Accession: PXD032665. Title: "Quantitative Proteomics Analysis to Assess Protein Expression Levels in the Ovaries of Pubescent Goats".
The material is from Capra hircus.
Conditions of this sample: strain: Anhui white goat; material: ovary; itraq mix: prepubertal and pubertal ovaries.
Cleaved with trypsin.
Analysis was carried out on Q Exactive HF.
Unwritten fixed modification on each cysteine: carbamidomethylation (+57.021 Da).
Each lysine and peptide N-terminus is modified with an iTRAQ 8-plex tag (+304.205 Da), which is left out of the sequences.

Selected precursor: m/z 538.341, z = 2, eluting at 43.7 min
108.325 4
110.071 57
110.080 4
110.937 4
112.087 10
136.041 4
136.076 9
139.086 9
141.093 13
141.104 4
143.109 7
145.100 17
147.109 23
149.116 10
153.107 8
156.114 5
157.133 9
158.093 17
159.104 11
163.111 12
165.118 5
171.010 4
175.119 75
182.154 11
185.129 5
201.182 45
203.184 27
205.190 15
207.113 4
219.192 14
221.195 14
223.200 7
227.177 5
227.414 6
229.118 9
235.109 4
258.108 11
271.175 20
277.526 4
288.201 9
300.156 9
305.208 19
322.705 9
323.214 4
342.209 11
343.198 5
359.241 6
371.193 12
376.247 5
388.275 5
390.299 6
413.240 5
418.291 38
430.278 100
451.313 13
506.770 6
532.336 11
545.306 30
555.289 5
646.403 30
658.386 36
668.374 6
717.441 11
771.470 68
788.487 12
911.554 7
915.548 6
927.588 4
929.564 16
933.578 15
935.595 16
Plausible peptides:
1. IIDAALR (0.98)
Calculated monoisotopic mass: 1074.6704 Da
Backbone bonds with an ion: 6 of 6
Labelled peaks:
- 112.09: immonium R-NH3
- 158.09: y1-NH3
- 175.12: y1
- 258.11: int DAA
- 271.18: y2-NH3
- 288.20: y2
- 300.16: int IDA
- 342.21: y3-NH3
- 359.24: y3
- 371.19: int IDAA
- 390.30: a1
- 418.29: b1
- 430.28: y4
- 545.31: y5
- 646.40: b3
- 658.39: y6
- 717.44: b4
- 788.49: b5